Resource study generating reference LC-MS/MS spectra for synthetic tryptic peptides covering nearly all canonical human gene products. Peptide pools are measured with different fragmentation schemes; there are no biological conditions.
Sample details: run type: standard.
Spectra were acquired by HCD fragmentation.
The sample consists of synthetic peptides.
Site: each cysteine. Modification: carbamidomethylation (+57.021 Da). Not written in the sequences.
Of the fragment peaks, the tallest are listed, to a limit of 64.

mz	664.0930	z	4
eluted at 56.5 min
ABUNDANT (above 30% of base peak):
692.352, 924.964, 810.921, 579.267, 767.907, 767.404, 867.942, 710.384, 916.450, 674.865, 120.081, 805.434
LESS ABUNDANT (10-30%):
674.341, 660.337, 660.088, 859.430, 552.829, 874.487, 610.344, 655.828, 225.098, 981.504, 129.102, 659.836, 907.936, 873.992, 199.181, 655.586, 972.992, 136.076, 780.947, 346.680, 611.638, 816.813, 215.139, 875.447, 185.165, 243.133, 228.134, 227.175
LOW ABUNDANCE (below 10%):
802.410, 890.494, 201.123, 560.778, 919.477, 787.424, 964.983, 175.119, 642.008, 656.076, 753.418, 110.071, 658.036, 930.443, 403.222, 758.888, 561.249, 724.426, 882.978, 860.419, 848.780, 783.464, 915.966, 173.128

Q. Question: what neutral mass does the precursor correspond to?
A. 2652.343 Da [(m/z − 1.00728) × 4].

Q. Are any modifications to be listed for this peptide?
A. No modifications to list.

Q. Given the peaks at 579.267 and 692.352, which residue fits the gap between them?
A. The peaks are 113.085 apart, matching leucine or isoleucine (L/I) with residue mass 113.084.

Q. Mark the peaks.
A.
175.119 y1
552.829 y9++
610.344 y10++
674.865 y11++
710.384 y12++
767.404 y13++
810.921 y14++
867.942 y15++
924.964 y16++
981.504 y17++
225.098 b2
579.267 b5
692.352 b6
346.680 b6++
805.434 b7
403.222 b7++
919.477 b8
560.778 b10++
758.888 y13-NH3++
802.410 y14-NH3++
859.430 y15-NH3++
915.966 y16-H2O++
916.450 y16-NH3++
972.992 y17-NH3++
674.341 b6-H2O
787.424 b7-H2O
659.836 precursor-NH3++++
199.181 int(LL-CO)
215.139 int(EL-CO)
227.175 int(LL)
228.134 int(LN)
243.133 int(EL)
110.071 Imm-H
120.081 Imm-F
660.088 precursor-NH3++++ isotope
660.337 precursor-NH3++++ 2nd isotope
767.907 y13++ isotope

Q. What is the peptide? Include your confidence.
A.
#1 HSPWALLNNSNAEDSFLRELAIR	0.99